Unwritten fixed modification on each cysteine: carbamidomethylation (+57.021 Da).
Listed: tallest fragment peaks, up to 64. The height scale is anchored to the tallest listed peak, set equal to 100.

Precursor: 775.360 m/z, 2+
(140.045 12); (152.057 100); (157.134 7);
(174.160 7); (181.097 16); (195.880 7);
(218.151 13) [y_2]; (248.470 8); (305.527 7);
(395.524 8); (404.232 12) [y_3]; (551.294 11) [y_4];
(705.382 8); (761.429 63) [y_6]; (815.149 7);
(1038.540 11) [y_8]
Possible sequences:
1. TSYCNYPIFWAK: highly likely
PTMs: only the fixed ones
Calculated monoisotopic mass: 1548.7071 Da
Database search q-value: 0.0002
Protein: F-box associated domain-containing protein (CELE_T05F1.2, Q9XUR4)
Location: 325-336
Measured neutral mass: 1548.705 Da

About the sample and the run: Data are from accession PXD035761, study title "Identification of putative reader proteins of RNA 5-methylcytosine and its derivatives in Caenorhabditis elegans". In terms of species, the sample is from Caenorhabditis elegans. Sample conditions: material: whole worm lysate, RNA bait pulldown; time: gravid adult; medium: NGM plates with E. coli HB101. Digestion protease: trypsin. Acquisition was done on Q Exactive. These are deconvoluted peaks, so an ion of higher charge, the precursor included, can appear at its 1+ m/z.